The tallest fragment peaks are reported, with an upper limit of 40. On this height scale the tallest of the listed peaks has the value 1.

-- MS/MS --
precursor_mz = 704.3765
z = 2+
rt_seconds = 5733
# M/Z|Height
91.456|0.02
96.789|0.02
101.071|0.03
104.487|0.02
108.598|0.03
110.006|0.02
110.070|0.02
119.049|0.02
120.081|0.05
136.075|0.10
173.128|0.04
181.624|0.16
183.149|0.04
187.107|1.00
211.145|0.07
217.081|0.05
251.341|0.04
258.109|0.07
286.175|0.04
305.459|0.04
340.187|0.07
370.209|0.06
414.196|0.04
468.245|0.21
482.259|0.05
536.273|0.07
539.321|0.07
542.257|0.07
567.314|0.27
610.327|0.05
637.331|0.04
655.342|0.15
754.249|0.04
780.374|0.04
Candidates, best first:
1. GDLGAQIPLEQVPA	highly likely, 90%
PTMs: none
Monoisotopic mass: 1406.7405 Da
Mass error: -1.5 ppm
Bond coverage: 5 of 13
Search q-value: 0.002
Observed mass: 1406.738 Da
Peptide ends: one end was not made by the enzyme
Fragment ions:
- y2, 187.11
- internal-PLEQV, 567.31
- internal-PLEQ, 468.25
- b7, 655.34
- internal-EQ, 258.11
- b6, 542.26
- internal-IP, 211.15
- internal-PLE, 340.19
- internal-LGAQ, 370.21
- internal-IP-CO, 183.15
- b5, 414.20
- y3, 286.18
- b7-H2O, 637.33
- imm(Q), 101.07

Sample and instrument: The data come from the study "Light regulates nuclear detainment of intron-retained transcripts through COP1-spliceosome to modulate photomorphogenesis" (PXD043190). The biological material was derived from Arabidopsis thaliana. Protein cleavage by trypsin. The instrument was Orbitrap Fusion, and the fragmentation method was HCD.